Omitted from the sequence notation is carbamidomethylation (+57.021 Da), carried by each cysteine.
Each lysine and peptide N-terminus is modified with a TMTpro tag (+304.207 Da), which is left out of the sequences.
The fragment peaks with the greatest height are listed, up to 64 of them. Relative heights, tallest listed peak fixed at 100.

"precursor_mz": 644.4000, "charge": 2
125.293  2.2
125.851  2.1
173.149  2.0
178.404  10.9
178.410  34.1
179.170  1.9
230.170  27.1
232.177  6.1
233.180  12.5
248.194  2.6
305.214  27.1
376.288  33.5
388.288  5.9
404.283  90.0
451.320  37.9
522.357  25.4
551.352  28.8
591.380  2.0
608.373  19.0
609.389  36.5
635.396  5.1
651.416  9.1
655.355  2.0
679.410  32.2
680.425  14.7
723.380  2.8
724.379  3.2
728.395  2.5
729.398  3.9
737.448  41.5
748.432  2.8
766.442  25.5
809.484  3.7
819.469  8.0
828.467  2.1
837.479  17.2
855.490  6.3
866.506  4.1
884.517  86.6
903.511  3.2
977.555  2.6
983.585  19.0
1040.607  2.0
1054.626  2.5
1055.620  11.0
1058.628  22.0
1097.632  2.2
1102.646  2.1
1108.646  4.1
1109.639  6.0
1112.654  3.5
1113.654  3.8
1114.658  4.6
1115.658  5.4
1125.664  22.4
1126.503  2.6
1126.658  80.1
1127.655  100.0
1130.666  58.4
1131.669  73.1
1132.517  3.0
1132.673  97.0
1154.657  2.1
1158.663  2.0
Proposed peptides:
1) VFGASAK (confidence 0.99)
PTMs: only the fixed ones; Molecular formula: C47[13C]14H100N10[15N]4O15; Monoisotopic mass: 1286.7844 Da; Precursor mass error: +0.8 ppm; Matched intensity: 45%; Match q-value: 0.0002; Protein: Glycogenin-1 (GYG1, P46976); Protein positions: 203-209; Organism: Homo sapiens; Measured neutral mass: 1286.785 Da
Interpreted peaks:
305.21 → intact tag
376.29 → a1
404.28 → b1
451.32 → y1
522.36 → y2
551.35 → b2
591.38 → y3-H2O
608.37 → b3
609.39 → y3
635.40 → precursor-H2O^2
651.42 → a4
679.41 → b4
680.43 → y4
737.45 → y5
748.43 → b5-H2O
766.44 → b5
809.48 → a6
819.47 → b6-H2O
837.48 → b6
866.51 → y6-H2O
884.52 → y6

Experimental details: In terms of species, the sample is from Homo sapiens. Recorded for this sample: strain: HCT116; material: cell lysate; extract: soluble fraction after 48-58 °C heat gradient; multiplexed treatments: water control, O-acetyl-ADP-ribose, ADP-ribose, nicotinamide, NAD, AMP (1 mM each). enzyme=trypsin. Fragmentation: HCD; instrument: Orbitrap Fusion Lumos.